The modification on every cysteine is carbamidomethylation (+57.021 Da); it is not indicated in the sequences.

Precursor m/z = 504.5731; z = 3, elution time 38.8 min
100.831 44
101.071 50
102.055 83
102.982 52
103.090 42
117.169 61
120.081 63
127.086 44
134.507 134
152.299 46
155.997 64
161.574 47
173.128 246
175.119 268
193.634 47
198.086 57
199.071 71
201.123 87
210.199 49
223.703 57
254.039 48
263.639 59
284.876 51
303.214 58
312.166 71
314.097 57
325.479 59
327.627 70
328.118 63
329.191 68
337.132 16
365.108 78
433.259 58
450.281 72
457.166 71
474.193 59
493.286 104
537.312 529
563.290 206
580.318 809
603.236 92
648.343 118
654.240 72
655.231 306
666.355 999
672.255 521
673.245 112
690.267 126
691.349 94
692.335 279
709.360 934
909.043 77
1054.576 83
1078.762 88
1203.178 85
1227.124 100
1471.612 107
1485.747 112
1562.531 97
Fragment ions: 175.119 = y1 +R | 493.286 = y3 +FK(+43.01) | 580.318 = y4 +S | 709.360 = y5 +E | 603.236 = b6 | 690.267 = b7 +S | 329.191 = y2-NH3 | 563.290 = y4-NH3 | 691.349 = y5-H2O | 314.097 = b3-NH3 | 457.166 = b5-H2O | 672.255 = b7-H2O | 673.245 = b7-NH3 | 101.071 = a1 | 173.128 = internal SL-CO | 201.123 = internal SL | 102.055 = E immonium | 120.081 = F immonium
Sequences that fit:
  QDSSGQSLESFK(+43.01)R (90%)
PTMs: carbamylation on K12
Elemental formula: C61H98N20O25
Calculated monoisotopic mass: 1510.7012 Da
Bonds covered: 6 of 12

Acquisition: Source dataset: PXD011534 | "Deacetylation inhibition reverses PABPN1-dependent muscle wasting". Source species: Mus musculus. Conditions of this sample: genotype: PABPN1 knockdown (shRNA); extract: acetyl-lysine peptide enrichment. The proteins had been digested by trypsin. The instrument in this experiment was Q Exactive.